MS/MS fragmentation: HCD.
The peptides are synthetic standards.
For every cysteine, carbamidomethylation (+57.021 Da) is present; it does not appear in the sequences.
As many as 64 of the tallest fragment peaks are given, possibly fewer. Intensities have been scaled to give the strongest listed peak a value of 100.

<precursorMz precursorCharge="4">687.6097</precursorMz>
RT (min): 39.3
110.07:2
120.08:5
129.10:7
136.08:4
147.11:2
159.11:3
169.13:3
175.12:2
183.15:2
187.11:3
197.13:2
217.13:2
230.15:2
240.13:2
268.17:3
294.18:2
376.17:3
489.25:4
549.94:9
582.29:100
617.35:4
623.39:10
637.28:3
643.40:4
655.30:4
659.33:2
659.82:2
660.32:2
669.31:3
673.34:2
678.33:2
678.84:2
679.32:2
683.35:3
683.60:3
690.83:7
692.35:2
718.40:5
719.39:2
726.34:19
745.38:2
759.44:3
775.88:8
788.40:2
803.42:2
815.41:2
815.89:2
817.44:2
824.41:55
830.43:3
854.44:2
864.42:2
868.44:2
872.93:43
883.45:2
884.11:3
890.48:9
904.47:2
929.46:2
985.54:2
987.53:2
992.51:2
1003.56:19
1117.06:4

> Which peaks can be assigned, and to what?
y(1) at 175.12; y(6) at 637.28; y(12)++ at 655.30; y(13)++ at 690.83; y(14)++ at 726.34; y(15)++ at 775.88; y(16)++ at 824.41; y(16)+++ at 549.94; y(17)++ at 872.93; y(17)+++ at 582.29; y(18)++ at 929.46; y(21)++ at 1117.06; y(24)+++ at 854.44; y(25)+++ at 883.45; b(2) at 187.11; b(7) at 759.44; b(8) at 890.48; b(9) at 1003.56; y(16)-NH3++ at 815.89; y(17)-NH3++ at 864.42; b(3)-H2O at 268.17; a(2) at 159.11; precursor-NH3++++ at 683.35; int PV-CO at 169.13; int PV at 197.13; int TK at 230.15; int PPV at 294.18; int PFM at 376.17; int PFML at 489.25; immonium F at 120.08; precursor-NH3++++ isotope at 683.60

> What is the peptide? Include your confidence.
VSVTKPFMLPPVAASSLRNDSSSSNR, 99%

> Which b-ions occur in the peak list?
b2, b7, b8 and b9.

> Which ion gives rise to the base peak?
The peak at m/z 582.29 is y(17)+++: the last 17 residues (PPVAASSLRNDSSSSNR), charge 3+.

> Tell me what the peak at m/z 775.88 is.
That peak, m/z 775.88, is y(15)++: the last 15 residues (VAASSLRNDSSSSNR), charge 2+.